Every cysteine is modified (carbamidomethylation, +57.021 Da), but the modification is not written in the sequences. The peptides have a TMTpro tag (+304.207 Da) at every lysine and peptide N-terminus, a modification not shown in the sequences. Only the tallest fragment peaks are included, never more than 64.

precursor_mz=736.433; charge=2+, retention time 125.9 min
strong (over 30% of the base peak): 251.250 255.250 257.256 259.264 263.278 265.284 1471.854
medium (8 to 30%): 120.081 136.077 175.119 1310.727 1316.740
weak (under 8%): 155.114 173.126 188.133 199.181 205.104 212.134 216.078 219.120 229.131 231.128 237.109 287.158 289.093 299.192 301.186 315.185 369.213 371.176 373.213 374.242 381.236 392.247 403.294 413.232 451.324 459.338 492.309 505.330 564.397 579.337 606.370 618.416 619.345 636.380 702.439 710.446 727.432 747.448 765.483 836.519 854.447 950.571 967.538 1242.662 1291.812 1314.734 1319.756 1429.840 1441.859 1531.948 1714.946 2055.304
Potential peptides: {"SIIFANYIAR": 0.90}
Chemical formula: C63[13C]7H111N15[15N]2O17
Bonds covered: 7 of 9
Precursor neutral mass: 1470.851 Da
Order taken from the database: Y7-A9
Fragment ions:
120.081 imm(F)
136.077 imm(Y)
175.119 y1
229.131 y2-NH3
392.247 b1
505.330 b2
618.416 b3
727.432 p-H2O²⁺
765.483 b4
836.519 b5
854.447 y7
950.571 b6
967.538 y8
1471.854 p

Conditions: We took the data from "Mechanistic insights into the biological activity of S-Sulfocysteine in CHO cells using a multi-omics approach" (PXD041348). Source organism: Cricetulus griseus. Sample details: run type: fraction series; strain: CHO-K1 GS; material: cells; extract: tryptic peptides, high pH reversed-phase fraction; fraction: fraction 4. Cleavage enzyme: trypsin. Instrument = timsTOF Pro.